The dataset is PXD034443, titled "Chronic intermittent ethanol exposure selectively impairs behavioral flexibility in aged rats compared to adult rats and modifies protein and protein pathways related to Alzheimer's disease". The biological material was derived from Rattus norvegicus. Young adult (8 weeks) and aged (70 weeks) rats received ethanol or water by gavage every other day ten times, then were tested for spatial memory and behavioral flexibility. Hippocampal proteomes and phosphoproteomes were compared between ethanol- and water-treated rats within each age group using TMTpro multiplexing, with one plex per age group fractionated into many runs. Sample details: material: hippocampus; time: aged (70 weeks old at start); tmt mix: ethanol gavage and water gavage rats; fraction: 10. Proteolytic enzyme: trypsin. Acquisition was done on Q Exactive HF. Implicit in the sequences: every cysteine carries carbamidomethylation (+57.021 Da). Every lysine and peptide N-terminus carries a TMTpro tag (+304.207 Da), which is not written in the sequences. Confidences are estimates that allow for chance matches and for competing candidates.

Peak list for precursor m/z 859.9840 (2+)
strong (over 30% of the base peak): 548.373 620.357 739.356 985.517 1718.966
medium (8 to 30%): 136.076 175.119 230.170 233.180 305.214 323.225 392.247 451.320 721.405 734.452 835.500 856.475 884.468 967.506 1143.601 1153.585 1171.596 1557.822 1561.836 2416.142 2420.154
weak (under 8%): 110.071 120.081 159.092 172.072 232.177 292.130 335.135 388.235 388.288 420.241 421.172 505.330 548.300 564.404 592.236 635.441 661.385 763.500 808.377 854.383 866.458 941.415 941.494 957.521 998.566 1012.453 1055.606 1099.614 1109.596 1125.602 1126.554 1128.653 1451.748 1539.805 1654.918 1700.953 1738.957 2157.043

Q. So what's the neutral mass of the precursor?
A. From (m/z − 1.00728) × 2 we get 1717.953 Da.

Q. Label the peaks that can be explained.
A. y1 at 451.320 | y2 at 548.373 | y3 at 734.452 | y4 at 835.500 | y5 at 998.566 | y6 at 1099.614 | b1 at 392.247 | b2 at 505.330 | b3 at 620.357 | b4 at 721.405 | b5 at 884.468 | b6 at 985.517 | b7 at 1171.596 | b5-18 at 866.458 | b6-18 at 967.506 | b7-18 at 1153.585 | a5 at 856.475 | a6 at 957.521 | a7 at 1143.601 | p at 1718.966 | Y immonium at 136.076 | W immonium at 159.092 | tag ion at 305.214

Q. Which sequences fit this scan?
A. SLDTYTWPK
Certainty: firm

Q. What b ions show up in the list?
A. b1, b2, b3, b4, b5, b6 and b7.

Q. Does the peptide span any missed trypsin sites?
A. Missed cleavages: none.